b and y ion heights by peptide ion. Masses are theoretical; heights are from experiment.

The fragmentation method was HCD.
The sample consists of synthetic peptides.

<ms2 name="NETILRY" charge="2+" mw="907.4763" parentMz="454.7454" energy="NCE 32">
<mz_array>182.0812 244.0928 282.6788 338.1823 345.1405 451.2664 564.3504 665.3981 727.4097 794.4407</mz_array>
<intensity_array>90 190 20 260 40 600 510 1000 10 100</intensity_array>
<ion>"y1" "b2" "y4++" "y2" "b3" "y3" "y4" "y5" "b6" "y6"</ion>
</ms2>

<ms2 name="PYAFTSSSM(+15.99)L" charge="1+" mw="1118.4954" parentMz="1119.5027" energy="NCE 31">
<mz_array>261.1234 279.1373 332.1605 366.1693 453.2014 479.2289 540.2334 580.2766 641.2811 667.3086 754.3406 788.3495 841.3727 859.3866</mz_array>
<intensity_array>410 180 1000 110 70 310 100 220 120 130 60 70 80 30</intensity_array>
<ion>"b2" "y2" "b3" "y3" "y4" "b4" "y5" "b5" "y6" "b6" "b7" "y7" "b8" "y8"</ion>
</ms2>

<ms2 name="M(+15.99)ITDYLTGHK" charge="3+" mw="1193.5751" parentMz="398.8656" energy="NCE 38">
<mz_array>147.1128 221.6241 261.1267 284.1717 341.1932 362.1744 442.2408 477.2014 555.3250 718.3882 833.4152</mz_array>
<intensity_array>330 70 440 550 490 130 1000 280 220 100 40</intensity_array>
<ion>"y1" "y4++" "b2" "y2" "y3" "b3" "y4" "b4" "y5" "y6" "y7"</ion>
</ms2>

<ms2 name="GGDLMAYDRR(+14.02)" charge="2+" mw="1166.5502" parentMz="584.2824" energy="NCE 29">
<mz_array>189.1346 230.0771 343.1612 345.2357 347.6852 413.2054 469.7475 474.2017 527.2609 545.2388 694.3631 708.3021 823.3291 825.4036 979.4302</mz_array>
<intensity_array>150 120 130 530 40 50 1000 110 60 80 60 40 120 30 80</intensity_array>
<ion>"y1" "b3" "b4" "y2" "y5++" "y6++" "y7++" "b5" "y8++" "b6" "y5" "b7" "b8" "y6" "b9"</ion>
</ms2>